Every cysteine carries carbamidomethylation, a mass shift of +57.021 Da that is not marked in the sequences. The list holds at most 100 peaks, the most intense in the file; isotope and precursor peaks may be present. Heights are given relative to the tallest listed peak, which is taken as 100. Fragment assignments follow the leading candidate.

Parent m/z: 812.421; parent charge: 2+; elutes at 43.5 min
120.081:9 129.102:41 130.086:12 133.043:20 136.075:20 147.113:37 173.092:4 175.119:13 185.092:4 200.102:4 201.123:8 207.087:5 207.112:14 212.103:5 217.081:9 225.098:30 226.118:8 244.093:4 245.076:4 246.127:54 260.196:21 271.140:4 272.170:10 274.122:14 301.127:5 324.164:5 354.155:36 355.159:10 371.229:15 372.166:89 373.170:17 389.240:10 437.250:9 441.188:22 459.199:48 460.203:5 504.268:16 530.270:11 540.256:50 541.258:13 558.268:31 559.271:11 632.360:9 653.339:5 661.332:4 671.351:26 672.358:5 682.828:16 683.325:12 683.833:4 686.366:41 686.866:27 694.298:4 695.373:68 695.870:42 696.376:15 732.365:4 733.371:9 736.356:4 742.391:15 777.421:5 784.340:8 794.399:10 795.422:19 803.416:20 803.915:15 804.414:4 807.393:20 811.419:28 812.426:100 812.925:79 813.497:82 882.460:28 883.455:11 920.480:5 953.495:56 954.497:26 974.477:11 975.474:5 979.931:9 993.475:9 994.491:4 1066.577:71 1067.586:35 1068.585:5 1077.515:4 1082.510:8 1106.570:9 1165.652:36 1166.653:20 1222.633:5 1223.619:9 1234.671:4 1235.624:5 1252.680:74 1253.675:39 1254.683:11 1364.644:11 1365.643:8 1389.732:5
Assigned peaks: y1-H2O (129.102), y1-NH3 (130.086), immonium Y (136.075), y1 (147.113), internal HS-H2O (207.087), a2 (207.112), internal DE-CO (217.081), internal HS (225.098), internal DE (245.076), y2 (260.196), internal HSV (324.164), b3-H2O (354.155), internal KDE-H2O (355.159), y3-H2O (371.229), b3 (372.166), internal KDE (373.170), y3 (389.240), internal HSVI (437.250), b4-H2O (441.188), b4 (459.199), b4 iso1 (460.203), y4 (504.268), a5 (530.270), b5-H2O (540.256), b5-H2O iso1 (541.258), b5 (558.268), b5 iso1 (559.271), y5 (632.360), b6-H2O (653.339), b6 (671.351), b6 iso1 (672.358), b12 2+ (682.828), b12 2+ iso1 (683.325), y12-H2O 2+ (686.366), y12-H2O 2+ iso1 (686.866), y12 2+ (695.373), y12 2+ iso1 (695.870), y12 2+ iso2 (696.376), b7 (742.391), y6-H2O (777.421), y6 (795.422), p-H2O 2+ (803.416), p-H2O 2+ iso1 (803.915), p-H2O 2+ iso2 (804.414), p 2+ (812.426), p 2+ iso1 (812.925), y7 (882.460), y7 iso1 (883.455), y8 (953.495), y8 iso1 (954.497), b9-H2O (974.477), b9-H2O iso1 (975.474), y9 (1066.577), y9 iso1 (1067.586), y9 iso2 (1068.585), y10 (1165.652), y10 iso1 (1166.653), y11-H2O (1234.671), b11 (1235.624), y11 (1252.680), y11 iso1 (1253.675), y11 iso2 (1254.683), b12 (1364.644), b12 iso1 (1365.643), y12 (1389.732)
Leading candidate: AYHSVIASYKDEIK
Certainty: 99%
Modifications: none
Elemental formula: C74H114N18O23
Organism: Giardia intestinalis
Neutral mass: 1622.827 Da
Order not fixed by the main ion series: A1-Y2

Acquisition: Sample: Giardia lamblia ATCC 50803. Experimental condition: material: trophozoite cells; medium: TYI-S-33; strain: WB-C6; genotype: parental, metronidazole sensitive. Protease used: trypsin. MS2 spectra: HCD, acquired on Q Exactive Plus.